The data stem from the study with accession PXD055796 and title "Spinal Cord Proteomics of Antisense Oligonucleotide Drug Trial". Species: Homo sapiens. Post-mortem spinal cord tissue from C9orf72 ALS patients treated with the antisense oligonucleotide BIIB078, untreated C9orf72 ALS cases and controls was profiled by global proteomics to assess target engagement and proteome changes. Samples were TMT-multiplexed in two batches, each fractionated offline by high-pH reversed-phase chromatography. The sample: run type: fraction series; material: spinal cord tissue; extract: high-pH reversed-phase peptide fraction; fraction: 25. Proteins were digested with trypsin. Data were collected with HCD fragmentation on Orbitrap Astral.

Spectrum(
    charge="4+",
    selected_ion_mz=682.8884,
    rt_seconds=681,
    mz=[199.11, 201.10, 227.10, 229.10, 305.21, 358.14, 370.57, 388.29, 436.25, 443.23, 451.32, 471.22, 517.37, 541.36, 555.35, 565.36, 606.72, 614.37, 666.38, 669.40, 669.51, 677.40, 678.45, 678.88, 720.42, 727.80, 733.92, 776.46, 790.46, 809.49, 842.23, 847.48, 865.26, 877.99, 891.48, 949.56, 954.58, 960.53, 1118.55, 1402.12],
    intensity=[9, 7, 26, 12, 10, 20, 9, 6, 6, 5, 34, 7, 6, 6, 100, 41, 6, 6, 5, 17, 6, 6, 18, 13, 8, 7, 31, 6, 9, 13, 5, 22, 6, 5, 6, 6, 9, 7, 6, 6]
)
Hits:
1) (tmtpro)-MQLK(tmtpro)PMEINPEMLNK(tmtpro), 99%
Formula: C102[13C]21H209N23[15N]6O32S3 | Calculated mass: 2727.5307 Da | Precursor mass error: -2.3 ppm | Explained intensity: 74% | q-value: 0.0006 | Precursor neutral mass: 2727.524 Da | Order not shown by the fragments: Q2-L3, P5-M6, P10-E11
Annotation: 451.32: y1 | 565.36: y2 | 678.45: y3 | 809.49: y4 | 436.25: b1 | 677.40: b3 | 555.35: b4²⁺ | 669.40: b6²⁺ | 733.92: b7²⁺ | 790.46: b8²⁺ | 847.48: b9²⁺ | 960.53: b11²⁺ | 199.11: int(PE-CO) | 201.10: int(PM-CO) | 227.10: int(PE) | 229.10: int(PM) | 358.14: int(PME) | 471.22: int(PMEI) | 305.21: intact tag